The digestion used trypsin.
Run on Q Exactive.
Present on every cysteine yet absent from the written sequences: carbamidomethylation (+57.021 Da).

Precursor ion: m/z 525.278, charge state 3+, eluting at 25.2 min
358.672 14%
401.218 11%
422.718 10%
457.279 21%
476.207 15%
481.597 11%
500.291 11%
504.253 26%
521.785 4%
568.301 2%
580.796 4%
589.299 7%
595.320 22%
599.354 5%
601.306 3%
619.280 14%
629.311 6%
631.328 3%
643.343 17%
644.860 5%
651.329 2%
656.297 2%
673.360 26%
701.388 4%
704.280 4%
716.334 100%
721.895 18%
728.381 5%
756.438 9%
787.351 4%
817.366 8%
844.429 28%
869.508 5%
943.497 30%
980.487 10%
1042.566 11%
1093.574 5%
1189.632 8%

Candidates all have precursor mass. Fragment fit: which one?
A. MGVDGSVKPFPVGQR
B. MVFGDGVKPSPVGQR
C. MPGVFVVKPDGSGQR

The peptide is MPGVFVVKPDGSGQR (C). Compare the matched b and y ions: 1 for A, 2 for B and 15 for C.

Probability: 99%
Labelled peaks:
358.672 → y7^2
401.218 → int. PGVF
422.718 → y8^2
481.597 → y14^3
500.291 → int. PGVFV
504.253 → y5
521.785 → y10^2
595.320 → y11^2
599.354 → int. PGVFVV
619.280 → y6
631.328 → b6
644.860 → y12^2
673.360 → y13^2
716.334 → y7
721.895 → y14^2
844.429 → y8
943.497 → y9
1042.566 → y10
1189.632 → y11